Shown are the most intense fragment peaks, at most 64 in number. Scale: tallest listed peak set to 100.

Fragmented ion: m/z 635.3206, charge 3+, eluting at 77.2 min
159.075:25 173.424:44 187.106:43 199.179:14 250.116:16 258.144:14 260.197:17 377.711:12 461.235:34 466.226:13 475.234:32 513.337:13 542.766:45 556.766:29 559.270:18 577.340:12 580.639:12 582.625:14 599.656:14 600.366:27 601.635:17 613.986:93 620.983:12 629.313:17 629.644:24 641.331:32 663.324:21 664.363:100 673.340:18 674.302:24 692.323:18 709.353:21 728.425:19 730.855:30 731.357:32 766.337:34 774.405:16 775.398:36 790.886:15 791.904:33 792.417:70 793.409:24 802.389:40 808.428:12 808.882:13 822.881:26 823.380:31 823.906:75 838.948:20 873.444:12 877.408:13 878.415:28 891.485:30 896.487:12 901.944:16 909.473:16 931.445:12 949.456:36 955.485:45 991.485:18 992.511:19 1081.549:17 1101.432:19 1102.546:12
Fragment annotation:
260.20,y_2+ +LK
577.34,y_5+ +GM(ox)L
664.36,y_6+ +S
792.42,y_7+ +Q
955.49,y_8+ +Y
1102.55,y_9+ +F
673.34,y_11++ +DK
730.86,y_12++ +D
823.91,y_13++ +K(cm)
873.44,y_14++ +V
582.63,y_14+++
901.94,y_15++ +G
601.64,y_15+++
159.08,b_2+ +TG
258.14,b_3+ +V
559.27,b_5+ +K(cm)D
674.30,b_6+ +D
802.39,b_7+ +K
949.46,b_8+ +F
475.23,b_8++
556.77,b_9++ +Y
766.34,b_13++
822.88,b_14++ +L
513.34,y_5-CH4SO+
600.37,y_6-CH4SO+
728.43,y_7-CH4SO+
774.41,y_7-H2O+
775.40,y_7-NH3+
891.49,y_8-CH4SO+
791.90,y_13-CH4SO++
931.45,b_8-H2O+
466.23,b_8-H2O++
613.99,precursor-CH4SO+++
629.31,precursor-H2O+++
629.64,precursor-NH3+++
731.36,y_12++ 13C
823.38,b_14++ 13C
First choice: TGVK(cm)DDKFYQSGM(ox)LLK
Confidence: fair
Observed mass: 1902.940 Da

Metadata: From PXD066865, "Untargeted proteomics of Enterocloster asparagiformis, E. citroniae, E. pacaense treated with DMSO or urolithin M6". Experimental condition: material: cell lysate; treatment: vehicle (DMSO); time: 4 h. Proteolytic enzyme: trypsin. Tandem mass spectra were obtained on Orbitrap Fusion.